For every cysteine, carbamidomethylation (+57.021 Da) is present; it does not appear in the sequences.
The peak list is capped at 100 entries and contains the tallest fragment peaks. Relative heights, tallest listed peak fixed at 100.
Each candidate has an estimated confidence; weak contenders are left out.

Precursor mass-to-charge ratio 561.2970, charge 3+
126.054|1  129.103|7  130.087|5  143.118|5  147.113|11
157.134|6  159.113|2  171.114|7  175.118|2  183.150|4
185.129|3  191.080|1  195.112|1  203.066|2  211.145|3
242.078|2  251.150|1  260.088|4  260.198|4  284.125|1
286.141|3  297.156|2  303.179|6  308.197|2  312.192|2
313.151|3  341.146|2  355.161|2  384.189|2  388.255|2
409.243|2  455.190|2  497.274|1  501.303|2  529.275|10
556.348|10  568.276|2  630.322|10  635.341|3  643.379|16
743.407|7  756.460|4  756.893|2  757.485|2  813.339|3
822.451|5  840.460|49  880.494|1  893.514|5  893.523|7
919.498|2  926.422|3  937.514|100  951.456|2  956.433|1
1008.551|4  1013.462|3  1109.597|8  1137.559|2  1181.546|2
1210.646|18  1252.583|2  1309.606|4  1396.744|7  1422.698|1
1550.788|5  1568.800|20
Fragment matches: y1 = 147.11; y2 = 260.20; y4 = 388.26; y6 = 556.35; y7 = 643.38; y8 = 756.46; y9 = 893.52; y10 = 1008.55; y11 = 1109.60; y12 = 1210.65; y14 = 1396.74; y16 = 1568.80; b2 = 171.11; b3 = 286.14; b9 = 926.42; b15 = 1422.70; y1-H2O = 129.10; y1-NH3 = 130.09; y16-H2O = 1550.79; b4-H2O = 355.16; a2 = 143.12; GDS-H2O internal = 242.08; GDS internal = 260.09; PAGA internal = 297.16; SPAG internal = 313.15; TTDH internal = 455.19
Hits:
#1 LGDSVTTDHISPAGAIK: firm, 99%
Chemical formula: C72H120N20O26
Calculated monoisotopic mass: 1680.8683 Da
Mass error: +0.5 ppm
Intensity explained: 38%
Cleavages seen: 13 of 16
From protein: Aconitate hydratase (acnA, A0ABY3YWV9)
Protein's organism: Streptomyces rimosus
Measured neutral mass: 1680.869 Da
Order not fixed by the main ion series: S4-V5, P12-A13, G14-A15

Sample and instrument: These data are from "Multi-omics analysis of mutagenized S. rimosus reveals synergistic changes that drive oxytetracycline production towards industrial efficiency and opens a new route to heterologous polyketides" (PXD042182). Sample species: Streptomyces rimosus subsp. rimosus. Sample details: material: cells. Protein cleavage by trypsin. The instrument used was Q Exactive HF. These are deconvoluted peaks, so an ion of higher charge, the precursor included, can appear at its 1+ m/z.